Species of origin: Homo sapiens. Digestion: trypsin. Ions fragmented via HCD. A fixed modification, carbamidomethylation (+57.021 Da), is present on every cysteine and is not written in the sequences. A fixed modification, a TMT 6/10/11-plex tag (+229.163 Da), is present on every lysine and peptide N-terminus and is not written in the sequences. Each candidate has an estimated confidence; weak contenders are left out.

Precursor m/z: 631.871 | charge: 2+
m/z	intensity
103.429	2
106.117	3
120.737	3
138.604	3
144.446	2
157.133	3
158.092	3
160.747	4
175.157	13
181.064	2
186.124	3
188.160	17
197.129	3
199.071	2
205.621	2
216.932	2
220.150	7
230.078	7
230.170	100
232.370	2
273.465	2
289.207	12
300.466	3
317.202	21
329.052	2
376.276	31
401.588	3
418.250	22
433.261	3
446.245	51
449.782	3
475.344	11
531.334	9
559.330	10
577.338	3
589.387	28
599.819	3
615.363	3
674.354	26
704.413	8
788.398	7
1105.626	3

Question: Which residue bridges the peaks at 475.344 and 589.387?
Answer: The distance between the peaks is 114.043, which fits the residue mass of asparagine (N), 114.043.

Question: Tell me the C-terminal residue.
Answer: K = lysine.

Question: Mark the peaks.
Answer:
mz,ion
230.078,internal DN
230.170,intact tag
289.207,a1
317.202,b1
376.276,y1
418.250,a2
446.245,b2
475.344,y2
531.334,a3
559.330,b3
589.387,y3
674.354,b4
704.413,y4
788.398,b5

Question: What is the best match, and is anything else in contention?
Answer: SEIDNVK
ID confidence: almost certain, 99%

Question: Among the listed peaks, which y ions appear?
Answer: y1, y2, y3 and y4.

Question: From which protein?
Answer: Keratin, type II cytoskeletal 1 (KRT1, P04264), residues 410 to 416.

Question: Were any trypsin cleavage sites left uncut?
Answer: Missed sites: 0.

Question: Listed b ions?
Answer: b1, b2, b3, b4 and b5.